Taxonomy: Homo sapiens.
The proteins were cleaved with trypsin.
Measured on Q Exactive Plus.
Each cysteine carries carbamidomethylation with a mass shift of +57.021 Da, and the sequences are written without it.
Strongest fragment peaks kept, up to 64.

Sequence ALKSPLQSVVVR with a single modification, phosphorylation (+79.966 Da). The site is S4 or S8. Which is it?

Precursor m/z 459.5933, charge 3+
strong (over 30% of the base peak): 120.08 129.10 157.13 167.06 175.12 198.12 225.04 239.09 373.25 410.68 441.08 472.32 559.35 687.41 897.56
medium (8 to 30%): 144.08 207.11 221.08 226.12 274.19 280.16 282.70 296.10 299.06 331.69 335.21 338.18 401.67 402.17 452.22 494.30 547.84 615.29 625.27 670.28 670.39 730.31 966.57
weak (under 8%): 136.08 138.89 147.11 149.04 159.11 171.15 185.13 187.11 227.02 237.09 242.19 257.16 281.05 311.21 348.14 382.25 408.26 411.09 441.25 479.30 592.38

So it is S4: ALKS(+79.97)PLQSVVVR. ion(s): y5 at 559.35, y6 at 687.41 and y8 at 897.56 | fits: S4 | does not fit: S8.

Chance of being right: 0.99
Peak labels: 157.13 -> a2, 159.11 -> SV-CO internal, 175.12 -> y1, 185.13 -> b2, 187.11 -> SV internal, 242.19 -> LK internal, 257.16 -> y2-NH3, 274.19 -> y2, 296.10 -> KS(+79.97) internal, 335.21 -> y6-H2O++, 373.25 -> y3, 382.25 -> b4-H3PO4, 472.32 -> y4, 479.30 -> b5-H3PO4, 547.84 -> y10-H3PO4++, 559.35 -> y5, 592.38 -> b6-H3PO4, 670.39 -> y6-NH3, 687.41 -> y6, 897.56 -> y8, 966.57 -> y9-H3PO4